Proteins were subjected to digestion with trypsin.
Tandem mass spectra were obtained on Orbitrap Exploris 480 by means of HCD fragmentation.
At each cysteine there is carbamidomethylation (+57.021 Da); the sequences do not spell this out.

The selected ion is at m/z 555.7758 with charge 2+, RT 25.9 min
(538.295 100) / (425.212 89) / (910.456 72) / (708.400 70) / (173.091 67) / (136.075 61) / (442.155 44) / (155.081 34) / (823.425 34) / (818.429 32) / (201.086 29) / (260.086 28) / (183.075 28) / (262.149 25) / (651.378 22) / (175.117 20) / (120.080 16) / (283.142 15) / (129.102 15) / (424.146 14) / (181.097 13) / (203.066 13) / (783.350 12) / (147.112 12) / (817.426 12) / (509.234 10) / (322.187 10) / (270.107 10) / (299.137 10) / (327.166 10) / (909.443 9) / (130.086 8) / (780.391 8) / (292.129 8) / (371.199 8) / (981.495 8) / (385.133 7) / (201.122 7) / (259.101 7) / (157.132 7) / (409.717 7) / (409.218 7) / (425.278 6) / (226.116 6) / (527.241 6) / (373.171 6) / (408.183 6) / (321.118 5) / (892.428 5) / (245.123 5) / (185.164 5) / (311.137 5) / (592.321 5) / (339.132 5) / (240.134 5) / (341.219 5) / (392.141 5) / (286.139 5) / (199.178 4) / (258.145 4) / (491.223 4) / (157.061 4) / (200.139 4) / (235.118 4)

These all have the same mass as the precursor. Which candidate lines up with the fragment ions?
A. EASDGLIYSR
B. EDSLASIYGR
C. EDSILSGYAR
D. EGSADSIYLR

A

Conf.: 99%
Ions assigned: 136.08 is imm(Y) | 173.09 is a2 | 175.12 is y1 | 183.08 is b2-H2O | 201.09 is b2 | 203.07 is internal-SD | 245.12 is y2-NH3 | 260.09 is internal-SDG | 262.15 is y2 | 270.11 is b3-H2O | 286.14 is internal-DGL | 373.17 is internal-SDGL | 385.13 is b4-H2O | 408.18 is y3-NH3 | 425.21 is y3 | 442.16 is b5-H2O | 538.30 is y4 | 651.38 is y5 | 708.40 is y6 | 823.43 is y7 | 910.46 is y8 | 981.50 is y9